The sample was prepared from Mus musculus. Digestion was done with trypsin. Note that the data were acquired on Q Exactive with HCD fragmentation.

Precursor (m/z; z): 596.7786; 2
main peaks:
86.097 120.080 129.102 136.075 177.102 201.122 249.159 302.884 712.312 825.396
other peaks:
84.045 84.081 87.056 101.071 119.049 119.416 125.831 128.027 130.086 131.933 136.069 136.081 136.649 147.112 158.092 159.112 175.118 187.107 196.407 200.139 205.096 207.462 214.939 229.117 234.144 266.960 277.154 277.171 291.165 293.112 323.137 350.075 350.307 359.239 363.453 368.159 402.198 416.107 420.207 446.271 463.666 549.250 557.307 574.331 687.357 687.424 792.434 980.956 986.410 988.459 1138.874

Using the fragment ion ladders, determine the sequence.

Precursor neutral mass is 1191.543 Da (m/z 596.7786, charge state 2+).

y ladder from the C-terminus, baseline water + proton = 19.018:
y1 147.112: +128.094 = K
y2 234.144: +87.032 = S
y3 291.165: +57.021 = G
y4 420.207: +129.042 = E
y5 549.250: +129.043 = maybe E
y6 712.312: +163.062 = Y
y7 825.396: +113.084 = L/I
y8 988.459: +163.063 = Y
Gap between the last y ion and the whole peptide (MH+): 204.09 = a gap that may be F + G (this step gives no order)

Here is the b series, read from the N-terminus and starting from a proton (1.007):
b2 205.096: +204.089 = a gap that may be F + G (this step gives no order)
b3 368.159: +163.063 = Y

Partial sequence: <gap 204.089>YLY<gap 129.043>EGSK. I and L are not distinguished.

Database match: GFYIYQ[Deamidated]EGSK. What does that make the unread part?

204.089 = GF (calculated 204.090)
129.043 = Q[Deamidated] (calculated 129.043)
Its calculated mass is 1191.545 Da, and the precursor gives 1191.543.

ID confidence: firm, 99%
Peak annotations: {"84.045": "imm E-H2O", "84.081": "imm K-NH3", "86.097": "imm L/I", "120.080": "imm F", "129.102": "y1-H2O", "130.086": "y1-NH3", "136.075": "imm Y", "147.112": "y1", "177.102": "a2", "205.096": "b2", "234.144": "y2", "249.159": "internal-YI-CO", "277.154": "internal-YI", "291.165": "y3", "293.112": "internal-YQ[Deamidated]", "368.159": "b3", "402.198": "y4-H2O", "420.207": "y4", "549.250": "y5", "712.312": "y6", "825.396": "y7", "988.459": "y8"}